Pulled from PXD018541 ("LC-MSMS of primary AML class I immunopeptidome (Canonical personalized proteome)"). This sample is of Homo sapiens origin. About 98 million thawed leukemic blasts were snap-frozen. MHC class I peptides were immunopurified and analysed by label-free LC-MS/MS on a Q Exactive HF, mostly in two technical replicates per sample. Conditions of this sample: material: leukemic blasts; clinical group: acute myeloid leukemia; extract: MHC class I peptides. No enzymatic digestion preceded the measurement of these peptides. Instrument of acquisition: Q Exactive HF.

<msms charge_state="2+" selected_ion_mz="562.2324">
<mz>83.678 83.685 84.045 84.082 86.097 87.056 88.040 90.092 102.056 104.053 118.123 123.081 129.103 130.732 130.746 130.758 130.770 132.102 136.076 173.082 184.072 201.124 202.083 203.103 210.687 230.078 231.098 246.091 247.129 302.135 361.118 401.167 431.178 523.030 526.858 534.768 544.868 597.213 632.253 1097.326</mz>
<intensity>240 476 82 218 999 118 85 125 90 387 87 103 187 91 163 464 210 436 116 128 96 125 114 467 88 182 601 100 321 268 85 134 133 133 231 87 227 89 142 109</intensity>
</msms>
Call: TEAESNMNDL
Probability correct: 99%
Mods: none
Mass error: +0.3 ppm
Bond coverage: 6 of 9
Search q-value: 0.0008
Precursor neutral mass: 1122.450 Da
Annotation:
84.045,E-H2O immonium
86.097,L/I immonium
87.056,N immonium
88.040,D immonium
102.056,E immonium
104.053,M immonium
132.102,y1
184.072,SN-H2O internal
202.083,SN internal
203.103,a2
230.078,ND internal
231.098,b2
246.091,NM internal
247.129,y2
302.135,b3
361.118,MND internal
431.178,b4
632.253,b6